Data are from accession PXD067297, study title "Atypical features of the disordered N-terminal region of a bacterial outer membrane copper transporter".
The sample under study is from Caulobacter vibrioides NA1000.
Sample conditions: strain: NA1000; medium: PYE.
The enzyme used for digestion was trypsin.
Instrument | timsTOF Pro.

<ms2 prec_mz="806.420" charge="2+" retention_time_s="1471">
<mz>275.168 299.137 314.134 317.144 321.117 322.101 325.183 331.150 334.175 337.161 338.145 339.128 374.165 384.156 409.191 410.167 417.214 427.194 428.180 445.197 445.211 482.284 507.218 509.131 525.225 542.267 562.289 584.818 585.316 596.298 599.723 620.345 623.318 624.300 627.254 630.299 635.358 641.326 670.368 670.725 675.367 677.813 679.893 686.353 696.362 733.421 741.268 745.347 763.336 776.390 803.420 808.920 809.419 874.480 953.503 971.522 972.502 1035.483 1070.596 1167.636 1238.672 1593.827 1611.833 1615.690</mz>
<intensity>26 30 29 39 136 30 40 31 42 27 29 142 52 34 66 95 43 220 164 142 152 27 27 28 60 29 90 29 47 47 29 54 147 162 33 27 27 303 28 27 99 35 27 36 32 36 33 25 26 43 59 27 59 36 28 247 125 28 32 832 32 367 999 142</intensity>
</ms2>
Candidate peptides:
  QGSTAPVPAQLSAEQK	secure, 99%
Modified residues: none
Chemical formula: C68H114N20O25
Matched intensity: 63%
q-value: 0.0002
Protein: Outer-membrane lipoproteins carrier protein (CCNA_03820, A0A0H3CEG1)
Protein positions: 28-43
Protein's organism: Caulobacter vibrioides
Measured neutral mass: 1610.825 Da
Peptide ends: one end was not made by the enzyme
Order taken from the database: Q1-S3, S12-E14, Q15-K16
Peaks accounted for: [(275.168, "y2"), (374.165, "b4"), (417.214, "a5"), (427.194, "b5-H2O"), (428.180, "b5-NH3"), (445.211, "b5"), (525.225, "b6-NH3"), (542.267, "b6"), (562.289, "y5"), (623.318, "b7-H2O"), (624.300, "b7-NH3"), (641.326, "b7"), (670.368, "y13²⁺"), (675.367, "y6"), (803.420, "y7"), (809.419, "b9"), (874.480, "y8"), (953.503, "y9-H2O"), (971.522, "y9"), (1070.596, "y10"), (1167.636, "y11"), (1238.672, "y12"), (1611.833, "p")]